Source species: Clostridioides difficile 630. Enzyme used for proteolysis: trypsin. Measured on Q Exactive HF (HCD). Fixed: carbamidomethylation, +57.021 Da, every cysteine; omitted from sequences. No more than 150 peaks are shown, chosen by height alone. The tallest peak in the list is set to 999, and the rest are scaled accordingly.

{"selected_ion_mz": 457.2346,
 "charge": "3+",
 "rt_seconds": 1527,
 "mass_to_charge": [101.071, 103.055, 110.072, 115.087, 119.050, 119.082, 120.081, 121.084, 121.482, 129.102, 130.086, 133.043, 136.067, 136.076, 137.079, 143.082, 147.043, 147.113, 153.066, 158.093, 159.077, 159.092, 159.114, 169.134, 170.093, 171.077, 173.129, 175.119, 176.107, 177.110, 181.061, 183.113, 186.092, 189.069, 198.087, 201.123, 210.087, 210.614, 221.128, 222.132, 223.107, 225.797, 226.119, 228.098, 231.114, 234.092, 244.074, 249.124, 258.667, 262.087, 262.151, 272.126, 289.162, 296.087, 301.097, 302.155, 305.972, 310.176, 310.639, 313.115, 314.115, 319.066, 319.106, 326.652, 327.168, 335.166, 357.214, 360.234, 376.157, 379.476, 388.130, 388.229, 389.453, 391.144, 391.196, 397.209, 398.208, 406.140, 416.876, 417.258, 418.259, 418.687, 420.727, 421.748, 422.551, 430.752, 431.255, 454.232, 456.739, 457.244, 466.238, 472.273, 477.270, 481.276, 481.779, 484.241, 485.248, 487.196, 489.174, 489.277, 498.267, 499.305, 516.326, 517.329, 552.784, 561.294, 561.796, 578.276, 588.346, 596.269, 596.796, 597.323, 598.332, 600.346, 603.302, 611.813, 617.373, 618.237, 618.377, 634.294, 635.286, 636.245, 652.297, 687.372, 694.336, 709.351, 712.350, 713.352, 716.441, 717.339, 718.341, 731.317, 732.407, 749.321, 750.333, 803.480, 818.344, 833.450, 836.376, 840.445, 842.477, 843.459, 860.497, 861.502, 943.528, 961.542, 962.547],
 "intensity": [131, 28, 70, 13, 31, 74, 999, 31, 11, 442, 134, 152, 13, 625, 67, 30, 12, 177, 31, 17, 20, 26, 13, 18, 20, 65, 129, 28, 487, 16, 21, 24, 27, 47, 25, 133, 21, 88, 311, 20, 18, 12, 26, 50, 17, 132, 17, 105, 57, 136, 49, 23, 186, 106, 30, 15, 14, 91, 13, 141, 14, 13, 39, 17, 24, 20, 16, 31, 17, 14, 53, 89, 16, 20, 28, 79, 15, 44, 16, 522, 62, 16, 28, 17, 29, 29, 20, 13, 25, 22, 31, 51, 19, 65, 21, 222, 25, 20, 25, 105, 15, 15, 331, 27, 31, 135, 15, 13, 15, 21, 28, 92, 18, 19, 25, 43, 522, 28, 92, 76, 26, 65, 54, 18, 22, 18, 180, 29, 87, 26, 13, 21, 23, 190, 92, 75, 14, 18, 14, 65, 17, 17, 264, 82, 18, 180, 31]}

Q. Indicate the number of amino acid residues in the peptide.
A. The peptide is 13 residues long.

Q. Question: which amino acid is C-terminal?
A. K, lysine.

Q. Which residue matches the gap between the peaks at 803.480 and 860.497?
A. Observed difference: 57.017. Matching residue: glycine (G). Residue mass: 57.021.

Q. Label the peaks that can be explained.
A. 120.081 (F immonium), 121.084 (F immonium iso1), 129.102 (y1-18), 130.086 (y1-17), 133.043 (C(cam) immonium), 147.113 (y1), 159.077 (TG internal), 173.129 (VT-28 internal), 183.113 (VT-18 internal), 201.123 (VT internal), 221.128 (a2), 222.132 (a2 iso1), 231.114 (b2-18), 234.092 (TC-28 internal), 244.074 (TC-18 internal), 249.124 (b2), 258.667 (y5^2+), 262.087 (TC internal), 301.097 (CTG-18 internal), 319.106 (CTG internal), 357.214 (VTVG internal), 360.234 (y3), 391.144 (b3-18), 406.140 (CTGS internal), 417.258 (y4), 418.259 (y4 iso1), 421.748 (y9-18^2+), 430.752 (y9^2+), 431.255 (y9^2+ iso1), 472.273 (y10-18^2+), 481.276 (y10^2+), 481.779 (y10^2+ iso1), 499.305 (y5-17), 516.326 (y5), 517.329 (y5 iso1), 561.294 (y11^2+), 561.796 (y11^2+ iso1), 600.346 (y6-17), 611.813 (y12^2+), 617.373 (y6), 618.377 (y6 iso1), 636.245 (b6-18), 716.441 (y7), 803.480 (y8), 860.497 (y9), 861.502 (y9 iso1), 943.528 (y10-18), 961.542 (y10), 962.547 (y10 iso1)

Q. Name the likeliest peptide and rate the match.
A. FTCTGSVTVGGRK
Posterior probability: 99%

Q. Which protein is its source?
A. Stage V sporulation protein D (Sporulation-specific penicillin-binding protein) (spoVD, Q182Z0), residues 333 to 345.

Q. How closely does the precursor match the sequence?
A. Calc. m/z 457.2346, error 0.0 ppm.

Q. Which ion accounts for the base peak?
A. m/z 120.081 represents F immonium, namely the immonium ion of phenylalanine.